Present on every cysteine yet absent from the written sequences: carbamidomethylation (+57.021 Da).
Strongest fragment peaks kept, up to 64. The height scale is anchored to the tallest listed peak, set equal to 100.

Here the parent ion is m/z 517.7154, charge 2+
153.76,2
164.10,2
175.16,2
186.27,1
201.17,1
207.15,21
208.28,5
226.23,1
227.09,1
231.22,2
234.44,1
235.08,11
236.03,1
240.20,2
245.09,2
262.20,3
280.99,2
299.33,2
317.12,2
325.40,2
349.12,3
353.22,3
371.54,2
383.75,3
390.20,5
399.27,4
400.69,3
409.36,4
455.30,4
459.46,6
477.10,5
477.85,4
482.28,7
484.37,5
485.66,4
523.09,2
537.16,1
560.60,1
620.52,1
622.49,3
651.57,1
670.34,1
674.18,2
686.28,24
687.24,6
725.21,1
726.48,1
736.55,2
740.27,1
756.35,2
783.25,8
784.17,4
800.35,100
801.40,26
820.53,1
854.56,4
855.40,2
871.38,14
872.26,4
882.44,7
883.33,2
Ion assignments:
262.20  y2 +DK
686.28  y5 +YNM(+15.99)
800.35  y6 +N
400.69  y6++
871.38  y7 +A
235.08  b2 +YA
349.12  b3 +N
245.09  y2-NH3
783.25  y6-NH3
756.35  b6-NH3
207.15  a2
687.24  y5 M+1
784.17  y6-NH3 M+1
801.40  y6 M+1
872.26  y7 M+1
Suggested sequence: YANYNM(+15.99)DK, 99%
Mods: oxidation on M6; Precursor mass error: -1.2 ppm; Share of listed intensity explained: 66%; Cleavages seen: 4 of 7; Protein: Phosphoserine phosphatase RsbU (rsbU, P40399); Position in protein: 208-215; Organism: Bacillus subtilis

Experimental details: Sample origin: Bacillus subtilis subsp. subtilis str. 168. Recorded for this sample: strain: 168; material: cells; medium: LB; extract: anti-FLAG affinity pull-down, in-gel tryptic digest. Digestion was done with trypsin. The measurements were made on Q Exactive Plus. The fragment scans are low resolution (about ±0.5 m/z).